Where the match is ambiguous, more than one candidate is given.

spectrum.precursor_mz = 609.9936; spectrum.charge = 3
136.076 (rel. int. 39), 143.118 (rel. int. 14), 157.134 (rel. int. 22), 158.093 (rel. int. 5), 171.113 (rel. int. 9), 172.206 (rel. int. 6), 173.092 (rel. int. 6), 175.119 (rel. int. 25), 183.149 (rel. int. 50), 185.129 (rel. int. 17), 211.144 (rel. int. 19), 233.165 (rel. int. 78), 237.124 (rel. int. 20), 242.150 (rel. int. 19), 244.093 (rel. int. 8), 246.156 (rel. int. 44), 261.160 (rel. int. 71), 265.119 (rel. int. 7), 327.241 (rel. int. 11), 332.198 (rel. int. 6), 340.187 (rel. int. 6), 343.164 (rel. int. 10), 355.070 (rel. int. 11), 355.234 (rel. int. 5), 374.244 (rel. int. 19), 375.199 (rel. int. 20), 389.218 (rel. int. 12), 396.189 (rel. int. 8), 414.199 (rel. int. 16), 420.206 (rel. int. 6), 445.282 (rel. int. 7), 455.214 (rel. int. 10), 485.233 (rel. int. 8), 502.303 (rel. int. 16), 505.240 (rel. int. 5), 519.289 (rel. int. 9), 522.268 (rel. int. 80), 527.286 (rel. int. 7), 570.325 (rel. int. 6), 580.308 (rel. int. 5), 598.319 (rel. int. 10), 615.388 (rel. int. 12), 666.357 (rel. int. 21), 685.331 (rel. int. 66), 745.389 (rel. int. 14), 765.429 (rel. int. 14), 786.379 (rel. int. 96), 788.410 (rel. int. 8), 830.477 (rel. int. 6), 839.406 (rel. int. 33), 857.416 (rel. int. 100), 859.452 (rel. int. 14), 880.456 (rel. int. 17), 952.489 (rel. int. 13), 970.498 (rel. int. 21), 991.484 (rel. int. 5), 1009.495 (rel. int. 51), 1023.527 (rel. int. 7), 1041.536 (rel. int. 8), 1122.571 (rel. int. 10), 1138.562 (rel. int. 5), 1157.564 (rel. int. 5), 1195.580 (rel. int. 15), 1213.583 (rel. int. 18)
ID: FLIAGIGDALATYFEAR
Assignment confidence: firm, 99%
Alternatives: n/a
PTMs: none | Monoisotopic mass: 1826.9567 Da | Mass error: +1.2 ppm | Bonds covered: 14 of 16 | Protein match: Glycerol dehydrogenase (GPY51_23010, A0A6L9JRX2) | Location: 164-180 | Taxon: Photorhabdus laumondii
Peak labels: 857.416 -> y7, 786.379 -> y6, 522.268 -> y4, 233.165 -> a2, 261.160 -> b2, 685.331 -> y5, 246.156 -> y2, 136.076 -> imm(Y), 839.406 -> y7-H2O, 175.119 -> y1, 157.134 -> int(IA-CO), 970.498 -> y8, 237.124 -> int(TY-CO), 375.199 -> y3, 242.150 -> int(IAG), 374.244 -> b3, 1213.583 -> y11, 185.129 -> int(IA), 502.303 -> b5, 1195.580 -> y11-H2O, 143.118 -> int(GI-CO), 952.489 -> y8-H2O, 615.388 -> b6, 343.164 -> int(GIGD), 171.113 -> int(GI), 1041.536 -> y9, 244.093 -> int(GDA), 265.119 -> int(TY), 445.282 -> b4, 1023.527 -> y9-H2O, 420.206 -> y7-H2O++, 173.092 -> int(AT), 355.234 -> int(LIAG), 158.093 -> y1-NH3, 1138.562 -> y10-H2O, 505.240 -> y4-NH3

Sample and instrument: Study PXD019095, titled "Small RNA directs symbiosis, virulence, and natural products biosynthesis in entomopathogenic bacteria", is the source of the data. Material from Photorhabdus laumondii was analysed. The proteins underwent trypsin digestion. These spectra were measured on Q Exactive.